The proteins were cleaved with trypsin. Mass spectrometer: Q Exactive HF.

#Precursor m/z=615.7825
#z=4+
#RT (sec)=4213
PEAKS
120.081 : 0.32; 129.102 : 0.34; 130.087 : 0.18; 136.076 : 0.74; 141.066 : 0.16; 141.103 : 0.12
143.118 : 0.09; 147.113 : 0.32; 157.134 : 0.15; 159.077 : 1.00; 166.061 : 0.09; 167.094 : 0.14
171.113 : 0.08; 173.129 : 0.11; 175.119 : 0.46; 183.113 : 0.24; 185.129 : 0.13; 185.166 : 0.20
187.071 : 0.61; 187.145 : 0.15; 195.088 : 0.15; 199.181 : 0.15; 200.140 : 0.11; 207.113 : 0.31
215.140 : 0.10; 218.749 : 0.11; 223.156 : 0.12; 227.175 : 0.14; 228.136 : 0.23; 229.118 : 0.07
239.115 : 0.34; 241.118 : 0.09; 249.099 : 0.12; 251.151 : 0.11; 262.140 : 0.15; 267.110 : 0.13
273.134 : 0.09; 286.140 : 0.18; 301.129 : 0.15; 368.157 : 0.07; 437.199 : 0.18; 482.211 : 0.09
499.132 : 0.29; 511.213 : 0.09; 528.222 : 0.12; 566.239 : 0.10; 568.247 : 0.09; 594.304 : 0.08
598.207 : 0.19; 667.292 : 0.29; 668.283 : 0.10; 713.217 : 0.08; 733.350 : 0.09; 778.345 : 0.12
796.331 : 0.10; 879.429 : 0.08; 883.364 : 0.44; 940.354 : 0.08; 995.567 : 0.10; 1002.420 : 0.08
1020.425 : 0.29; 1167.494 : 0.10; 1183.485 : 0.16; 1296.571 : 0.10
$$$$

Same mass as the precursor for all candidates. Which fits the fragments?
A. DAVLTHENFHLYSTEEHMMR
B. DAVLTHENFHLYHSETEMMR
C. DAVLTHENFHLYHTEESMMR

Option: B; peptide: DAVLTHENFHLYHSETEMMR.

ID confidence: very strong, 99%
Peak labels:
* 175.119 = y1
* 437.199 = y3
* 566.239 = y4
* 667.292 = y5
* 796.331 = y6
* 883.364 = y7
* 1020.425 = y8
* 1183.485 = y9
* 1296.571 = y10
* 187.071 = b2
* 286.140 = b3
* 1002.420 = y8-18
* 159.077 = a2
* 143.118 = internal AV-28
* 171.113 = internal AV
* 187.145 = internal LT-28
* 215.140 = internal LT
* 223.156 = internal HL-28
* 239.115 = internal TH
* 249.099 = internal HE-18
* 251.151 = internal HL
* 267.110 = internal HE
* 273.134 = internal YH-28
* 301.129 = internal YH
* 368.157 = internal THE
* 528.222 = internal HENF
* 120.081 = immonium F
* 136.076 = immonium Y